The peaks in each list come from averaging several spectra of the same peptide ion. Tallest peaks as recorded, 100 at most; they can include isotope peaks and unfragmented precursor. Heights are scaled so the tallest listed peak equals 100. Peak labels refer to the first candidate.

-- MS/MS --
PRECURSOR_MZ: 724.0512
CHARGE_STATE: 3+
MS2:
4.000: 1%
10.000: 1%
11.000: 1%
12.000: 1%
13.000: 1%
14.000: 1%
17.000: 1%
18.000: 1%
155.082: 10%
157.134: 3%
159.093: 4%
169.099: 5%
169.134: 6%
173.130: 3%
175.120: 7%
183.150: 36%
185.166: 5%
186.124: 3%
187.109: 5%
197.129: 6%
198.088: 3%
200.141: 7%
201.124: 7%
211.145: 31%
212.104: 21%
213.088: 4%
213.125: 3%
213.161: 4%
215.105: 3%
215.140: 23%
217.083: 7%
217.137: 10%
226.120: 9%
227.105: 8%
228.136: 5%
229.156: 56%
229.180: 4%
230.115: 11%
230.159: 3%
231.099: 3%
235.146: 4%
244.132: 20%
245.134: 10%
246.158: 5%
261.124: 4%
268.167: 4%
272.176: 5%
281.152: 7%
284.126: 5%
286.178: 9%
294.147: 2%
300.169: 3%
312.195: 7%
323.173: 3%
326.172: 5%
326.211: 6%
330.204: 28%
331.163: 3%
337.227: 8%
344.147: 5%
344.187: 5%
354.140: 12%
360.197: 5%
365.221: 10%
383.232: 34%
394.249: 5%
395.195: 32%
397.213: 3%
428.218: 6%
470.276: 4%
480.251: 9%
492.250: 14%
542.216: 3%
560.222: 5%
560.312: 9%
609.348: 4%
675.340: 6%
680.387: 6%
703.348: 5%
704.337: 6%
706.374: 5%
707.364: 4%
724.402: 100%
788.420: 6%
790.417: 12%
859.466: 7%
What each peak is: immonium W (159.09) | y2-NH3 (229.16) | y2-NH3 13C (230.16) | a2 (272.18) | b2 (300.17) | b4 (470.28) | y5 (560.31) | y6 (675.34) | y13-H2O^2 (706.37) | y7 (788.42) | y8 (859.47)
Top hit: WLVAVDGSQIEIALDQGEVK (0.90)
Molecular formula: C97H156N24O32 | Intensity explained: 14% | Backbone bonds with an ion: 6 of 19 | From protein: Inorganic triphosphatase (ygiF, P30871) | Position in protein: 129-148 | Stretches of unproven order: W1-L2, V3-A4, V5-I12, Q16-K20

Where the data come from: Material from Escherichia coli was analysed. Fragmentation used: HCD.